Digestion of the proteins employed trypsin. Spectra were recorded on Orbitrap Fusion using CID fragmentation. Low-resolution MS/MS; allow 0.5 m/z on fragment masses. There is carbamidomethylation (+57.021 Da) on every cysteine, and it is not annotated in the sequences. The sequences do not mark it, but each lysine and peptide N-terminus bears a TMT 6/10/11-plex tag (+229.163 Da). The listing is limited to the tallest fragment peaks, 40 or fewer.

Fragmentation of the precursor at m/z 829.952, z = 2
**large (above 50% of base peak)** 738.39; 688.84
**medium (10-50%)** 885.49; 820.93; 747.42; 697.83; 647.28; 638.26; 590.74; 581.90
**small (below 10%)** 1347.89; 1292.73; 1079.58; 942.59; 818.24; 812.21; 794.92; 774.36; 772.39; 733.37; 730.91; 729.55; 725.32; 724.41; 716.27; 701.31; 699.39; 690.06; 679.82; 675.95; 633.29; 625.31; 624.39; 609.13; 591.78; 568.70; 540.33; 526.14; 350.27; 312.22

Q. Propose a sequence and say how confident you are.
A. DNELAIGHTLTVF - 99%

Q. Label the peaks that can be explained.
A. 350.27 -> y6-H2O 2+, 540.33 -> b8 2+, 581.90 -> b9-H2O 2+, 590.74 -> b9 2+, 647.28 -> b10 2+, 688.84 -> b11-H2O 2+, 697.83 -> b11 2+, 699.39 -> y6-H2O, 701.31 -> b4, 738.39 -> b12-H2O 2+, 747.42 -> b12 2+, 772.39 -> b5, 774.36 -> y7, 820.93 -> precursor-H2O 2+, 885.49 -> b6, 942.59 -> b7, 1079.58 -> b8

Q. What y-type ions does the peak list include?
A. y7.

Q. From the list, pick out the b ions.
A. b4, b5, b6, b7, b8, b9, b10, b11 and b12.

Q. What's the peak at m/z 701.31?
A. m/z 701.31 is b4: the first 4 residues (DNEL), charge 1+.